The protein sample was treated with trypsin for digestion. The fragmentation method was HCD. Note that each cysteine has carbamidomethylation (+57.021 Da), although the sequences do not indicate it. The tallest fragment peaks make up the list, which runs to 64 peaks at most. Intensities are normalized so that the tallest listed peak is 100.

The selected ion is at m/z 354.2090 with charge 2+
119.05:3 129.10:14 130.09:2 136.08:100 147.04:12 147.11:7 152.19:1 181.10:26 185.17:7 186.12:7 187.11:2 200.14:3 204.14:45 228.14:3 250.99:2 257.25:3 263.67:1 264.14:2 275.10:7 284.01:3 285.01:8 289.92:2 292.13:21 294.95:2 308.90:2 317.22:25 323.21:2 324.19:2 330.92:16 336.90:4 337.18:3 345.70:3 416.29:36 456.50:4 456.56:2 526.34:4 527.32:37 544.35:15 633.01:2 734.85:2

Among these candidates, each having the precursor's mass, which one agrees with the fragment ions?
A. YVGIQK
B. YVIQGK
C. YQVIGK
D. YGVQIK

(C)
Series b and y, matched ions: 2 for A, 3 for B, 6 for C and 2 for D.

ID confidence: very high, 99%
Explained peaks:
129.10 y1-H2O
130.09 y1-NH3
136.08 immonium Y
147.11 y1
186.12 y2-H2O
187.11 y2-NH3
200.14 int. QV-CO
204.14 y2
228.14 int. QV
264.14 a2
275.10 b2-NH3
292.13 b2
317.22 y3
345.70 parent-NH3++
416.29 y4
527.32 y5-NH3
544.35 y5